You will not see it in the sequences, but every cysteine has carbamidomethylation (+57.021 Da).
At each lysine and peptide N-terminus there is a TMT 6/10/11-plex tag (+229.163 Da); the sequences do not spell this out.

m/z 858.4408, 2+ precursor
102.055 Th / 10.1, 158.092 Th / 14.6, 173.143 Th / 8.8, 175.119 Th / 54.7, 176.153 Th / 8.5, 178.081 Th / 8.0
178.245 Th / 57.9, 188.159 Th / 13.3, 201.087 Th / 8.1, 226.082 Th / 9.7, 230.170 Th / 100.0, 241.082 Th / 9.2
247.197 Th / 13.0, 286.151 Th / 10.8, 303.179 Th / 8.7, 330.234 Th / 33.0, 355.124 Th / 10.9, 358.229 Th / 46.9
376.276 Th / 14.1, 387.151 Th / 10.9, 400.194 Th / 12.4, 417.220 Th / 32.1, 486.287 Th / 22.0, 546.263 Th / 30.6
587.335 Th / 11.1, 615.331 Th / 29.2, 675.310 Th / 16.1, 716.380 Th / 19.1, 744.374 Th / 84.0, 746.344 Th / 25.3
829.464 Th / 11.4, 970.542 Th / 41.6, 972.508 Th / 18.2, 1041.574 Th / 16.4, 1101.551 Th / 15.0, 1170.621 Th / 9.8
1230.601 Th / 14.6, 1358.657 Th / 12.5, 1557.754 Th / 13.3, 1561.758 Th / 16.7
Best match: QQEELLAEENQR
Match probability: 0.99
Calculated monoisotopic mass: 1714.8689 Da
Error: -1.1 ppm
Bonds covered: 10 of 11
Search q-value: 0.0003
Protein: Plectin (PLEC, Q15149)
Location: 2719-2730
Organism: Homo sapiens
Precursor neutral mass: 1714.867 Da
Residues whose order the peaks leave open: none
Peaks accounted for: {"Imm-E": 102.055, "y(1)-NH3": 158.092, "y(1)": 175.119, "internal AE": 201.087, "tag ion": 230.170, "y(2)-NH3": 286.151, "y(2)": 303.179, "a(1)": 330.234, "b(1)": 358.229, "internal QEE": 387.151, "y(3)-NH3": 400.194, "y(3)": 417.220, "b(2)": 486.287, "y(4)": 546.263, "a(3)": 587.335, "b(3)": 615.331, "y(5)": 675.310, "a(4)": 716.380, "b(4)": 744.374, "y(6)": 746.344, "b(6)": 970.542, "y(8)": 972.508, "b(7)": 1041.574, "y(9)": 1101.551, "b(8)": 1170.621, "y(10)": 1230.601, "y(11)": 1358.657}

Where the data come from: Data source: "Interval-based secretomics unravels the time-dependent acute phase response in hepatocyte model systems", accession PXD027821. The sample was obtained from Homo sapiens. Experimental condition: material: secretome (cell culture supernatant). Digest: trypsin. Measurements were performed with Q Exactive as the instrument.